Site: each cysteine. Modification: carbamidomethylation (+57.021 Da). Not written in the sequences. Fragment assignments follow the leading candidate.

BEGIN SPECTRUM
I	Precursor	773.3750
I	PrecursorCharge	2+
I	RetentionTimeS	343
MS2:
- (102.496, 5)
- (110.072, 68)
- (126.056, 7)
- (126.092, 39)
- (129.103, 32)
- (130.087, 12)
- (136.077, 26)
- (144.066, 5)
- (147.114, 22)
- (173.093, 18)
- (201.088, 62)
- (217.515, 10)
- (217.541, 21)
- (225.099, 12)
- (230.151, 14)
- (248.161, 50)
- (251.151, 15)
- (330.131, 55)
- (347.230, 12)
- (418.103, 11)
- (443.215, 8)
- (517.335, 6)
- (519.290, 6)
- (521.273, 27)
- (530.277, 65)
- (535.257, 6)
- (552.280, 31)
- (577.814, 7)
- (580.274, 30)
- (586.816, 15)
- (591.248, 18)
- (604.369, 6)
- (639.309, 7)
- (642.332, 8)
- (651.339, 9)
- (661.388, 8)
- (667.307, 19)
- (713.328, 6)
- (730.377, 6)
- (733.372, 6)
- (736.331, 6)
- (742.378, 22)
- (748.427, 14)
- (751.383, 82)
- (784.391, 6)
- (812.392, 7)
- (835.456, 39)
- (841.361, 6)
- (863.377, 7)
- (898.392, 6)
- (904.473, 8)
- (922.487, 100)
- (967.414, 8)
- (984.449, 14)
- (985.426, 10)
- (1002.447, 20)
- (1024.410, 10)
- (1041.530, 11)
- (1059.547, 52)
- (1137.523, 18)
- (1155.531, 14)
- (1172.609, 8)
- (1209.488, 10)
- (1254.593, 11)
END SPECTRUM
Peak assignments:
* 147.114 = y1 +K
* 248.161 = y2 +T
* 347.230 = y3 +V
* 201.088 = b2 +AE
* 330.131 = b3 +E
* 443.215 = b4 +L
* 580.274 = b5 +H
* 667.307 = b6 +S
* 898.392 = b9 +SSG
* 985.426 = b10 +S
* 129.103 = y1-H2O
* 130.087 = y1-NH3
* 230.151 = y2-H2O
* 736.331 = b7-H2O
* 967.414 = b10-H2O
* 173.093 = a2
* 552.280 = a5
* 639.309 = a6
* 110.072 = immonium H
Candidates, best first:
#1 AEELHSSSGSK(mal)VTK [almost certain, 99%]
PTMs: malonylation on K11
Formula: C63H104N18O27
Matched intensity: 37%
Cleavages seen: 10 of 13
Neutral mass: 1544.735 Da

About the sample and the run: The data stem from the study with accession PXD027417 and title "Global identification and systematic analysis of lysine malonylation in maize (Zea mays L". The sample analysed here came from Zea mays. Sample details: strain: Qingnong-11; material: young leaves; time: four-leaf stage; setting: greenhouse, 25 °C; extract: anti-malonyllysine antibody enrichment of tryptic peptides. The protease used was trypsin. Instrument and fragmentation method: Q Exactive Plus, HCD.